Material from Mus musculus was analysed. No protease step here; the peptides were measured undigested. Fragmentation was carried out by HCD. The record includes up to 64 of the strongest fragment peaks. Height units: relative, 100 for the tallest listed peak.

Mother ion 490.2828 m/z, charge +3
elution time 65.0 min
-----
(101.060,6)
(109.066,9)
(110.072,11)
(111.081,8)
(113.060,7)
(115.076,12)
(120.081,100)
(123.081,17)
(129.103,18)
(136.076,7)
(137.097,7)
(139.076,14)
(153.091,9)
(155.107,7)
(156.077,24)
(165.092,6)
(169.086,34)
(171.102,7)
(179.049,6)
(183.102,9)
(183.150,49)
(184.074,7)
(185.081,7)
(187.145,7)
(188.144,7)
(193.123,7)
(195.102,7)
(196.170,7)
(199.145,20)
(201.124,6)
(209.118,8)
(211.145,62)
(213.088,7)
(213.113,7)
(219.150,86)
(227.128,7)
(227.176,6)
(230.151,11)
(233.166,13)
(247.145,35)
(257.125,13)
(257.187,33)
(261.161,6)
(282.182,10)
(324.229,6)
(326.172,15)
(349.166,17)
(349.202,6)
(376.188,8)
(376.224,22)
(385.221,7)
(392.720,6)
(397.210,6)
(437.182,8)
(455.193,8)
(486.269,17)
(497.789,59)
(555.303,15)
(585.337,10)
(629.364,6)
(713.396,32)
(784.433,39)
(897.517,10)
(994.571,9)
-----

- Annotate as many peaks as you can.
  156.077 -> y(1)+, 257.125 -> y(2)+, 385.221 -> y(3)+, 486.269 -> y(4)+, 585.337 -> y(5)+, 713.396 -> y(7)+, 784.433 -> y(8)+, 392.720 -> y(8)++, 897.517 -> y(9)+, 994.571 -> y(10)+, 497.789 -> y(10)++, 555.303 -> y(11)++, 247.145 -> b(2)+, 219.150 -> a(2)+, 183.150 -> int PL-CO, 201.124 -> int VT, 211.145 -> int PL, 213.088 -> int DP, 230.151 -> int TK, 233.166 -> int FL-CO, 261.161 -> int FL, 282.182 -> int PLA, 326.172 -> int LDP, 376.188 -> int FLD, 397.210 -> int DPLA, 110.072 -> immonium H, 120.081 -> immonium F

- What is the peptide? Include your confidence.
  {"VFLDPLAGAVTKTH": "99%"}

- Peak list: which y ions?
  y1, y2, y3, y4, y5, y7, y8, y9, y10 and y11.